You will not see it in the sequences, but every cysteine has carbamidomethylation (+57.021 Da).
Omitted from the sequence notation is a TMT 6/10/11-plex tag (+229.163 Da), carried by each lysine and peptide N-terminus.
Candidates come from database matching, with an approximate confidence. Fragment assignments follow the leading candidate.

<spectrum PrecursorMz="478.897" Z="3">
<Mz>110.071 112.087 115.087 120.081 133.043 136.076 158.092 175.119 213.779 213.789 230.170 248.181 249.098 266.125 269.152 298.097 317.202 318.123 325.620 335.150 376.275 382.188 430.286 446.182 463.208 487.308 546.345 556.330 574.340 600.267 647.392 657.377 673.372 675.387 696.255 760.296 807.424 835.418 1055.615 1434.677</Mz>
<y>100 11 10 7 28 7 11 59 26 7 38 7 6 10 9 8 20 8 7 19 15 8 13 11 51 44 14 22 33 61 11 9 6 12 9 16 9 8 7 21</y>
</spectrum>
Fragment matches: imm. H 110.071 | imm. R-NH3 112.087 | imm. C(cam) 133.043 | y(1)-NH3+ 158.092 | y(1)+ 175.119 | whole tag 230.170 | HQ internal 266.125 | CH internal 298.097 | b(1)+ 317.202 | y(2)-NH3+ 318.123 | y(2)+ 335.150 | b(2)+ 430.286 | y(3)-NH3+ 446.182 | y(3)+ 463.208 | b(3)+ 487.308 | a(4)+ 546.345 | b(4)-H2O+ 556.330 | b(4)+ 574.340 | y(4)+ 600.267 | a(5)+ 647.392 | b(5)-H2O+ 657.377 | b(5)+ 675.387 | y(5)+ 760.296 | a(6)+ 807.424 | b(6)+ 835.418 | precursor+ 1434.677
Proposed sequence: SLGSTCHQCR
Posterior probability: 99%
Modifications: only the fixed ones
Share of listed intensity explained: 83%
Backbone bonds with an ion: 9 of 9
Precursor neutral mass: 1433.669 Da
Order not shown by the fragments: none

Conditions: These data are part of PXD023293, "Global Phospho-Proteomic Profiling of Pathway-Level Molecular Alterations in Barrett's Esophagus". The sample is from Homo sapiens. Sample conditions: material: esophageal biopsy; multiplexed: Barrett's esophagus, paired adjacent normal and non-Barrett's control biopsies. The protein sample was treated with trypsin for digestion. These spectra were measured on Q Exactive HF-X. Fragment m/z values are singly charged equivalents where a charge could be assigned, and as recorded otherwise.